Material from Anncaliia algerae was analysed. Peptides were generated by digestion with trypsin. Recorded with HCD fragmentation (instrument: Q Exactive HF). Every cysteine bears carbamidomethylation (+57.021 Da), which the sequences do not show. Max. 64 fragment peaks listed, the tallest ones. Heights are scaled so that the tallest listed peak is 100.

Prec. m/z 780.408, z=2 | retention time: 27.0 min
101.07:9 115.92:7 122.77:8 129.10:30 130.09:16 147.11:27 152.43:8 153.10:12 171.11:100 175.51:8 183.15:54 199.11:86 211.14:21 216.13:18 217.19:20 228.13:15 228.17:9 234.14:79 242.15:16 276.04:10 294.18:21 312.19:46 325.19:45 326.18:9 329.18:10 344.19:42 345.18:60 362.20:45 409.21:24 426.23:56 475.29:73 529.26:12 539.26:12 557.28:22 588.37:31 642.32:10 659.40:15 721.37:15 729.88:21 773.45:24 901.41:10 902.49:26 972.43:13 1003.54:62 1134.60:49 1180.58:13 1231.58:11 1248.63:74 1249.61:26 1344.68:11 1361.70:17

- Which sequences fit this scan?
  TPLNMTENALLQSK (0.99)

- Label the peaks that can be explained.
  171.11 = a2 | 199.11 = b2 | 234.14 = y2 | 1248.63 = y11 | 475.29 = y4 | 1003.54 = y9 | 345.18 = y3-17 | 426.23 = b4 | 183.15 = internal PL-28 | 1134.60 = y10 | 312.19 = b3 | 362.20 = y3 | 325.19 = internal PLN | 344.19 = y3-18 | 588.37 = y5 | 129.10 = y1-18 | 147.11 = y1 | 902.49 = y8 | 409.21 = b4-17 | 773.45 = y7 | 557.28 = b5 | 729.88 = y13^2 | 211.14 = internal PL | 294.18 = b3-18 | 216.13 = y2-18 | 1361.70 = y12 | 242.15 = internal LQ | 130.09 = y1-17 | 721.37 = y13-17^2 | 228.13 = internal LN | 659.40 = y6 | 972.43 = b9 | 1180.58 = b11-18 | 539.26 = b5-18 | 1231.58 = y11-17 | 1344.68 = y12-17 | 901.41 = b8 | 101.07 = imm. Q

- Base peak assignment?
  The peak at m/z 171.11 comes from a2, that is, the first 2 residues (TP), charge 1+, minus CO.

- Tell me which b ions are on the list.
  b2, b3, b4, b5, b8 and b9.